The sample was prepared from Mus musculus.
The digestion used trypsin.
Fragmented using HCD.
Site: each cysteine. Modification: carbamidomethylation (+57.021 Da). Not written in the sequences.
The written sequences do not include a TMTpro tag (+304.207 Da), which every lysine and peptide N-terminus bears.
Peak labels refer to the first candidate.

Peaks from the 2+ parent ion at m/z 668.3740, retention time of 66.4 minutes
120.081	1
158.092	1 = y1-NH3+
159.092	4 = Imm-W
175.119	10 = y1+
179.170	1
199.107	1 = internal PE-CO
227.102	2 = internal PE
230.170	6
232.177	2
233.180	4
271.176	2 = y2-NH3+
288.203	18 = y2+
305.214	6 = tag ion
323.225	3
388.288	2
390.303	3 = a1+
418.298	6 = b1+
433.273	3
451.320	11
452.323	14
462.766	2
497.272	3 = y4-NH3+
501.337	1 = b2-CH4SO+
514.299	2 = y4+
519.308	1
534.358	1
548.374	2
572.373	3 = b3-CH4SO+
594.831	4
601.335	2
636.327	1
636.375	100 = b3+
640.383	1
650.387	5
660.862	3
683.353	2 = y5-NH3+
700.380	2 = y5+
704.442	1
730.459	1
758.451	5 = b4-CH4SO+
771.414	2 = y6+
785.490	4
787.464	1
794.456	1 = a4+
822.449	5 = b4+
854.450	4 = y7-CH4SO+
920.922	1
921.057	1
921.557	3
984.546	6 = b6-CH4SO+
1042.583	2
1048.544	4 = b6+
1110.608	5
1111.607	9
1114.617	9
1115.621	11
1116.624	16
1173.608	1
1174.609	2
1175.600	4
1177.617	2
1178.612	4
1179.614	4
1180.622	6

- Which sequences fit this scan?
  LM(ox)AWPELR
Chance of being right: 0.99
Close rivals: none found

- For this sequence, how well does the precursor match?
  The computed m/z is 668.3743; the error is therefore -0.5 ppm.

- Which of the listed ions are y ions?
  y1, y2, y4, y5 and y6.

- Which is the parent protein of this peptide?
  Cxx1c protein (Rtl8c, Q9D6I0), residues 11 to 18.